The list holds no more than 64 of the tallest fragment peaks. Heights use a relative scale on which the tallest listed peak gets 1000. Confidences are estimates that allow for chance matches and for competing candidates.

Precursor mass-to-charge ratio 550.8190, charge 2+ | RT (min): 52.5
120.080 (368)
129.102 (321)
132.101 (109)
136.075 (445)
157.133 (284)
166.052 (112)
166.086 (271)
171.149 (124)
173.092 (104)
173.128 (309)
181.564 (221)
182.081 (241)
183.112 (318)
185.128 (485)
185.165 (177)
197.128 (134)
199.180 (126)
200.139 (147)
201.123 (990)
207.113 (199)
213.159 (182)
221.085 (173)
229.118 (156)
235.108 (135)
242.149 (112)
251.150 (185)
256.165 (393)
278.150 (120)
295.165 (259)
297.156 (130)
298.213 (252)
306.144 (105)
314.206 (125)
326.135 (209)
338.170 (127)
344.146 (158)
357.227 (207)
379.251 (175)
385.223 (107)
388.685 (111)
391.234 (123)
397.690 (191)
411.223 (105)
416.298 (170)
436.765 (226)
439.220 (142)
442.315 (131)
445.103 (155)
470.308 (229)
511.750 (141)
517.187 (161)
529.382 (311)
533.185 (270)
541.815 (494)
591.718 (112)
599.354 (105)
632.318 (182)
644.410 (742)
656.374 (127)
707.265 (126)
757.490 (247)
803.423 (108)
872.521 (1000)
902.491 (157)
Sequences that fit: {"EVDIDIKIR": 0.99}
Modifications: none | Mass error: -0.3 ppm | Bonds covered: 5 of 8 | Protein match: Fibrinogen alpha chain (FGA, P02671) | Protein positions: 170-178 | Measured neutral mass: 1099.623 Da
What each peak is: y3 (416.298); y4 (529.382); y5 (644.410); y6 (757.490); y6++ (379.251); y7 (872.521); y7++ (436.765); b2 (229.118); b3 (344.146); b3-H2O (326.135); b4-H2O (439.220); a2 (201.123); precursor-H2O++ (541.815)

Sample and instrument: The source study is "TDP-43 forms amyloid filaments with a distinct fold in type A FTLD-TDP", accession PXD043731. The sample is from Homo sapiens. Protease used: chymotrypsin. Instrument used: Orbitrap Eclipse. Fragmentation used: HCD.